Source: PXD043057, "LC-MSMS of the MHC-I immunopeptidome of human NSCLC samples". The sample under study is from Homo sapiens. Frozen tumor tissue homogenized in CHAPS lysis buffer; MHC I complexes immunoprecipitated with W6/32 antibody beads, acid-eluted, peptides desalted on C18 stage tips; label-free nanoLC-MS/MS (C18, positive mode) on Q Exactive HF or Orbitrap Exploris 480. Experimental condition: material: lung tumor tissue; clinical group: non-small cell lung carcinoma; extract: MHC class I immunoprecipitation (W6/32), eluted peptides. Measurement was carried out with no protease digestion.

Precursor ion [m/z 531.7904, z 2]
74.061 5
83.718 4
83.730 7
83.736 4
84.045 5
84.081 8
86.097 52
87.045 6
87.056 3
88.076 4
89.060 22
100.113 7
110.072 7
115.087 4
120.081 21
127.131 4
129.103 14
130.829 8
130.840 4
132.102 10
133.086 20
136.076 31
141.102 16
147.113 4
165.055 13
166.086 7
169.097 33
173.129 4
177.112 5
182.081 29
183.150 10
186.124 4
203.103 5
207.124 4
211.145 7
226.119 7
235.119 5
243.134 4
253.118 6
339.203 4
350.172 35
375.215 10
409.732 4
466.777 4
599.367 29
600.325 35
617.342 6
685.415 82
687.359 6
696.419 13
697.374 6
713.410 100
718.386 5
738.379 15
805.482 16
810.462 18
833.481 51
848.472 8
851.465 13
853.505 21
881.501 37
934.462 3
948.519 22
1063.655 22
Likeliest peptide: AFRPQLPAY (near certain)
Precursor error: +0.4 ppm | Cleavages seen: 5 of 8 | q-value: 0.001 | From protein: Midasin (MDN1, Q9NU22) | Position in protein: 3315-3323 | Taxon: Homo sapiens
Fragment annotation:
182.081 y1
253.118 y2
350.172 y3
375.215 b3
600.325 b5
713.410 b6
810.462 b7
881.501 b8
685.415 a6
853.505 a8
339.203 int. PQL
84.045 imm(Q-NH3)
86.097 imm(L/I)
120.081 imm(F)
136.076 imm(Y)